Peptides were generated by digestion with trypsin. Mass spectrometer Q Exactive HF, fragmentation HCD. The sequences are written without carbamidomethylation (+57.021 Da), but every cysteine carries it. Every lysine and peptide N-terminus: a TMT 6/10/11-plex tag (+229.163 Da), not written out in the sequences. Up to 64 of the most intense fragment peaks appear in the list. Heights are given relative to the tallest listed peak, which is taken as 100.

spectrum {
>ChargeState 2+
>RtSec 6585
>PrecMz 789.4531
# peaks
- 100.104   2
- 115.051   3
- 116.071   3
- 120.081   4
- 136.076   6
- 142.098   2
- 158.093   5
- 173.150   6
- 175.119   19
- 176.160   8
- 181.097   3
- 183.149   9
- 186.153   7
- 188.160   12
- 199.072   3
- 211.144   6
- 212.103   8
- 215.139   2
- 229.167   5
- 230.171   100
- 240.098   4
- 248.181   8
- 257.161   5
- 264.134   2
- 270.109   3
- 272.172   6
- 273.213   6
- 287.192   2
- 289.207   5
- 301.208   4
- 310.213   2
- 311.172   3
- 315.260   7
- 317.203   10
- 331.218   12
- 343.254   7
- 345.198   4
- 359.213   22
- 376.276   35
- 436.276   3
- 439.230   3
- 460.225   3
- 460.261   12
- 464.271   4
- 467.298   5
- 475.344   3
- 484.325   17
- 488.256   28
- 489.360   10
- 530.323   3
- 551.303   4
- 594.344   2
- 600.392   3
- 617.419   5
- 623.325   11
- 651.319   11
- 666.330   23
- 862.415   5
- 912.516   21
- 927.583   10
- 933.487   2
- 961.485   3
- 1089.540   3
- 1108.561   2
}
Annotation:
- y1, 376.28
- y2, 489.36
- y3, 617.42
- y6, 927.58
- b1, 359.21
- b2, 488.26
- b3, 651.32
- b5, 862.42
- b6, 961.49
- b7, 1089.54
- y3-NH3, 600.39
- a1, 331.22
- a2, 460.26
- a3, 623.33
- a6, 933.49
- int PNV, 311.17
- int PNVQ, 439.23
- immonium Y, 136.08
- tag ion, 230.17
Peptide matches:
#1 EEYPNVQIK - very high, 99%
Chemical formula: C66[13C]8H118N14[15N]2O21
Calculated mass: 1576.8867 Da
Explained intensity: 51%
Cleavages seen: 7 of 8